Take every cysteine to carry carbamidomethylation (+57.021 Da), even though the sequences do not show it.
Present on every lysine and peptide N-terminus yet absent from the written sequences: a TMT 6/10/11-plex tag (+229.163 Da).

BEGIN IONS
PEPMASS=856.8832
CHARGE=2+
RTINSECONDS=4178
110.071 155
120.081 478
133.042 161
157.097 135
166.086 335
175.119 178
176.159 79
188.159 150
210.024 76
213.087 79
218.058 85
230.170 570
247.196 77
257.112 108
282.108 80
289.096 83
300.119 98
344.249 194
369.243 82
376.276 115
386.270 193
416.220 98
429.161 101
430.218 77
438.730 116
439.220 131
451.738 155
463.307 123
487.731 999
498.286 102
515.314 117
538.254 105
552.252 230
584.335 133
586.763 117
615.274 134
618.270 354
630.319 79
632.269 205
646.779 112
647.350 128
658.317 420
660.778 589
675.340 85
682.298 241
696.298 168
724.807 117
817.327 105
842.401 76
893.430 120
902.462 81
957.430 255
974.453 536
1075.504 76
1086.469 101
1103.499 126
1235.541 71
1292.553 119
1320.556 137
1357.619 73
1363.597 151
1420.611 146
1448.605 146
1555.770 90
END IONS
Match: RECPSDECGAGVF, 0.99
Precursor error: +1.3 ppm
Explained intensity: 64%
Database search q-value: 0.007
Source protein: Ubiquitin-ribosomal protein eS31 fusion protein (RPS27A, P62979)
Position in protein: 119-131
Measured neutral mass: 1711.752 Da
Termini: one end was not made by the enzyme
What each peak is:
* 487.731 = b6++
* 660.778 = b9++
* 230.170 = intact tag
* 974.453 = b6
* 120.081 = imm(F)
* 658.317 = b3-NH3
* 166.086 = y1
* 957.430 = b6-NH3
* 552.252 = b7++
* 632.269 = b8++
* 386.270 = b1
* 696.298 = b10++
* 133.042 = imm(C(cam))
* 1420.611 = a11
* 1448.605 = b11
* 1320.556 = b9
* 157.097 = GV internal
* 647.350 = a3
* 1103.499 = b7
* 1292.553 = a9
* 515.314 = b2
* 724.807 = b11++
* 498.286 = b2-NH3
* 429.161 = PSDE internal
* 1086.469 = b7-NH3
* 300.119 = PSD internal
* 218.058 = CG internal
* 675.340 = b3
* 289.096 = CGA internal
* 282.108 = PSD-H2O internal
* 842.401 = b5-NH3
* 1075.504 = a7

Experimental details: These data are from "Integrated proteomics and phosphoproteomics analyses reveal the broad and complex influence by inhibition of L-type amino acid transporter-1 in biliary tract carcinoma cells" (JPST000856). Sample origin: Homo sapiens. The sample: strain: KKU-213; material: biliary tract cancer cells; extract: whole proteome. The protease used was trypsin. For these measurements the instrument was Q Exactive.